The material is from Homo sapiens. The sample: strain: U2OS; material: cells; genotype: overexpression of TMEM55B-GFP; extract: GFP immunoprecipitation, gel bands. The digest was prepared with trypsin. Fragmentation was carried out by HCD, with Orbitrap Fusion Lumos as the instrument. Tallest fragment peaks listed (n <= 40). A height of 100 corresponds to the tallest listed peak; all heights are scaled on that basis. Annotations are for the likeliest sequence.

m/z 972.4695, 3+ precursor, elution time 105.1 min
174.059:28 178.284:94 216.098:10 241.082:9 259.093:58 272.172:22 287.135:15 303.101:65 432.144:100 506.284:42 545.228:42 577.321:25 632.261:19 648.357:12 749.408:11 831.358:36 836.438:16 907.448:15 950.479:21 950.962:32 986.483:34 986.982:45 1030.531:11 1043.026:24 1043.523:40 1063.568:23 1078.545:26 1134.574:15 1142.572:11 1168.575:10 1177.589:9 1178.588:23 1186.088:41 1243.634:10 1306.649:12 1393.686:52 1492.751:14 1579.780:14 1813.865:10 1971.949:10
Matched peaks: y2 272.17 | y4 506.28 | y5 577.32 | y6 648.36 | y7 749.41 | y8 836.44 | y9 950.48 | y10 1063.57 | y11 1178.59 | y12 1306.65 | y13 1393.69 | y14 1492.75 | y15 1579.78 | y17(2+) 907.45 | y18(2+) 950.96 | y19 1971.95 | y19(2+) 986.48 | y20(2+) 1043.03 | y21(2+) 1078.55 | y22(2+) 1142.57 | y23(2+) 1186.09 | b1 174.06 | b2 303.10 | b3 432.14 | b4 545.23 | b5 632.26 | b7 831.36 | internal-SQ 216.10 | internal-EE-H2O 241.08 | internal-EE 259.09 | internal-SQA 287.14 | y19(2+) 13C 986.98 | y20(2+) 13C 1043.52
Proposed peptide: (ac)-MEELSQALASSFSVSQDLNSTAAPHPR, 0.99
Calculated mass: 2914.3767 Da | Precursor error: +3.4 ppm | Intensity explained: 86% | Protein match: Snurportin-1 (SNUPN, O95149) | Species: Homo sapiens | Neutral mass: 2914.387 Da | Stretches of unproven order: S11-F12, P24-H25, P26-R27